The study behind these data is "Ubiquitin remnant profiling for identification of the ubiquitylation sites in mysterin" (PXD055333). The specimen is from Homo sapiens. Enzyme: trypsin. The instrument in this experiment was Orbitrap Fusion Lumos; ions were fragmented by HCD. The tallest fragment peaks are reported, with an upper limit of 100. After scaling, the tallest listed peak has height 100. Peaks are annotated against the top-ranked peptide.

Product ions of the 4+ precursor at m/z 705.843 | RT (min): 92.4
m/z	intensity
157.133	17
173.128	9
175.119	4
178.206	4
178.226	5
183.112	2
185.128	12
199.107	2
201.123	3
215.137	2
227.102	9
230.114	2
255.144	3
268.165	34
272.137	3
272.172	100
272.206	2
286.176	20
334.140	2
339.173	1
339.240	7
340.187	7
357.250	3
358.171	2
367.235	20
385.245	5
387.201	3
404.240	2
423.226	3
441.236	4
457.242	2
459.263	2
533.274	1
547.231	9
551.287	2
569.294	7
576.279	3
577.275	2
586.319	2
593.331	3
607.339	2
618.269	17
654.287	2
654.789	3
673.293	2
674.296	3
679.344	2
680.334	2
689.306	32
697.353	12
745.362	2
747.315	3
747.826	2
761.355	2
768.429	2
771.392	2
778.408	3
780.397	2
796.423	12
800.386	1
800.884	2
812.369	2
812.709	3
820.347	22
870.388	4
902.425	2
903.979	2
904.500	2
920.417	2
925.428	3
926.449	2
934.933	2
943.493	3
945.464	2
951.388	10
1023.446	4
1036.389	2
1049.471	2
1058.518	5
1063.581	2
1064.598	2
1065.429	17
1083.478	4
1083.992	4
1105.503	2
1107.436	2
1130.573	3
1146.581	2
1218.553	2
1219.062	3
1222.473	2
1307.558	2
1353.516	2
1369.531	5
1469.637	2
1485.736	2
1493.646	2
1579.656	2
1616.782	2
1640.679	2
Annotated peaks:
175.119,y1+ +R
272.172,y2+ +P
387.201,y3+ +D
547.231,y4+ +C[Carbamidomethyl]
618.269,y5+ +A
689.306,y6+ +A
820.347,y7+ +M
951.388,y8+ +M
1065.429,y9+ +N
1307.558,y10+ +K[GG]
654.287,y10++
1493.646,y12+ +DA
747.315,y12++
1640.679,y13+ +F
870.388,y14++ +V
1105.503,y18++
1218.553,y20++ +PE
812.709,y20+++
185.128,b2+ +AL
286.176,b3+ +T
385.245,b4+ +V
255.144,y2-NH3+
268.165,b3-H2O+
367.235,b4-H2O+
593.331,b6-H2O+
1063.581,b10-H2O+
157.133,a2+
357.250,a4+
173.128,TV-CO internal
183.112,TV-H2O internal
199.107,PE-CO internal
201.123,TV internal
215.137,LT internal
227.102,PE internal
230.114,TQ internal
334.140,FDA internal
340.187,PEL internal
358.171,TQQ internal
441.236,PELT internal
457.242,TQQV internal
569.294,PELTQ internal
576.279,FDAK[GG] internal
697.353,PELTQQ internal
1219.062,y20++ isotope
Top candidate: ALTVPELTQQVFDAK[GG]NMMAAC[Carbamidomethyl]DPR (99%)
Modified residues: a diglycine remnant of ubiquitin on K15 and carbamidomethylation on C21 | Molecular formula: C119H194N34O39S3 | Calculated mass: 2819.3405 Da | Bonds covered: 17 of 23 | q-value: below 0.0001 | Protein: Tubulin beta chain (TUBB, P07437) | Position in protein: 283-306 | Species: Homo sapiens | Precursor neutral mass: 2819.343 Da | Order not shown by the fragments: A1-L2, P5-E6, L7-Q10, D13-A14